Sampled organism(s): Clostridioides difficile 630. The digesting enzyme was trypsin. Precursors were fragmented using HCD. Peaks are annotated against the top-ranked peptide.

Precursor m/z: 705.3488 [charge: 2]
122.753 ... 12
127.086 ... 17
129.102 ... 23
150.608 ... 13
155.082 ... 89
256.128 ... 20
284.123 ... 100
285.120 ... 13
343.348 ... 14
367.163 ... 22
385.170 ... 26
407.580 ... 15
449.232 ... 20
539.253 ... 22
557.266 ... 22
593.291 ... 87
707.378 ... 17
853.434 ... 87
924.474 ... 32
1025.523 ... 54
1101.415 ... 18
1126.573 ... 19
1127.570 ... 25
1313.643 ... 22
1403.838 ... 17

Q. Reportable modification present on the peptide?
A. No modifications to list.

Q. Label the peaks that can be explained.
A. 449.232 -> y5; 593.291 -> y7; 853.434 -> y9; 924.474 -> y10; 1025.523 -> y11; 1126.573 -> y12; 155.082 -> b2; 284.123 -> b3; 385.170 -> b4; 129.102 -> y1-H2O; 367.163 -> b4-H2O; 539.253 -> b6-H2O; 127.086 -> a2; 256.128 -> a3; 1127.570 -> y12 13C

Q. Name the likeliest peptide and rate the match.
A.
  PGETTAFIGSTGSGK - very high

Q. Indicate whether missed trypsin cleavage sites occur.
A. There are none.

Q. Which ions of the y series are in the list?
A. y5, y7, y9, y10, y11 and y12.